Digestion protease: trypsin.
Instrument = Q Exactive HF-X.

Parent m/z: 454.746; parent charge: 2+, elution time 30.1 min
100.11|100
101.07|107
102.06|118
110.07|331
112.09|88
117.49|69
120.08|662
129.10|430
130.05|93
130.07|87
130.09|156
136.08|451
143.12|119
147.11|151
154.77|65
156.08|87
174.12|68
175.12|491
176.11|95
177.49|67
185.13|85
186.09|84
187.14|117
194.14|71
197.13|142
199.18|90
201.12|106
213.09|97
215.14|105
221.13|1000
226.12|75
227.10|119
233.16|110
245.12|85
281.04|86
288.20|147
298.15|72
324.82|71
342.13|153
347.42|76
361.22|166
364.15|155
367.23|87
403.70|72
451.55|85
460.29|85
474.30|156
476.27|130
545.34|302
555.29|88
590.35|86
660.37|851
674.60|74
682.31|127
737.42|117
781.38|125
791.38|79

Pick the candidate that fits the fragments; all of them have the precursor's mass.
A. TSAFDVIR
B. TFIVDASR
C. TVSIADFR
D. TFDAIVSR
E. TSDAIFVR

Option D. Matched b and y ion counts: 2 for A, 2 for B, 2 for C, 6 for D and 1 for E.

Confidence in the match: 99%
Identified fragments: a2 = 221.13, y6 = 660.37, imm(F) = 120.08, y1 = 175.12, y5 = 545.34, y3 = 361.22, y4 = 474.30, b3 = 364.15, imm(R-NH3) = 112.09, internal-AI = 185.13, y2-NH3 = 245.12